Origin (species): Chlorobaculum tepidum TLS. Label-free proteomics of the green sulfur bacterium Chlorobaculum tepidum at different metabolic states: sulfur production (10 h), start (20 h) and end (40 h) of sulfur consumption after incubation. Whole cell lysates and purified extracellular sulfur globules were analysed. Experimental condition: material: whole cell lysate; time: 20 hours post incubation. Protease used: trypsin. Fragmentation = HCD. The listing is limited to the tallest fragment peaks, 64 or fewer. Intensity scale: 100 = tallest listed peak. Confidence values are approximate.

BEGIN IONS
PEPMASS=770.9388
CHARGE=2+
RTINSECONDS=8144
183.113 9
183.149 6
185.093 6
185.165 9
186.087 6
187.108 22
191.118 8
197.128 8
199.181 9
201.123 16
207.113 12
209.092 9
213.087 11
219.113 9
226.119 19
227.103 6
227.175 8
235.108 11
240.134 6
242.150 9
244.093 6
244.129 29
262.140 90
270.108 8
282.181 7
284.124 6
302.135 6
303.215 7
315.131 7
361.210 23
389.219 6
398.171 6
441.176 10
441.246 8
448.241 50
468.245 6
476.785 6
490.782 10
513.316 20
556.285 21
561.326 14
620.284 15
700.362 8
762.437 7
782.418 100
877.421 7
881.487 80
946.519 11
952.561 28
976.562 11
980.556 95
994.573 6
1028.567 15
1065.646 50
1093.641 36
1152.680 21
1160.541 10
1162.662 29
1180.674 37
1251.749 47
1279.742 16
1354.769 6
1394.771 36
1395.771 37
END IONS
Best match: SVGLRPGDVVISVDK - firm, 99%
PTMs: none
Elemental formula: C67H117N19O22
Calculated mass: 1539.8621 Da
Precursor error: +0.6 ppm
Matched intensity: 77%
Cleavages seen: 10 of 14
Protein: Serine protease (CT1447, Q8KCH4)
Location: 452-466
Protein's organism: Chlorobaculum tepidum
Precursor neutral mass: 1539.863 Da
Termini: one end was not made by the enzyme
Order not fixed by the main ion series: S1-V2, L4-R5, P6-D8
Fragment annotation:
mz,ion
782.418,b8
980.556,b10
262.140,y2
881.487,b9
448.241,y4
1065.646,a11
1251.749,a13
1395.771,b14 M+1
1180.674,b12
1394.771,b14
1093.641,b11
1162.662,b12-H2O
244.129,b3
952.561,a10
361.210,y3
187.108,b2
1152.680,a12
513.316,b5
226.119,b3-H2O
1279.742,b13
201.123,int(IS)
1028.567,y10
561.326,y5
490.782,b10 2+
183.113,int(IS-H2O)
441.246,b9 2+
270.108,int(PGD)
1354.769,y13
284.124,int(SVD-H2O)
468.245,int(PGDVV)
302.135,int(SVD)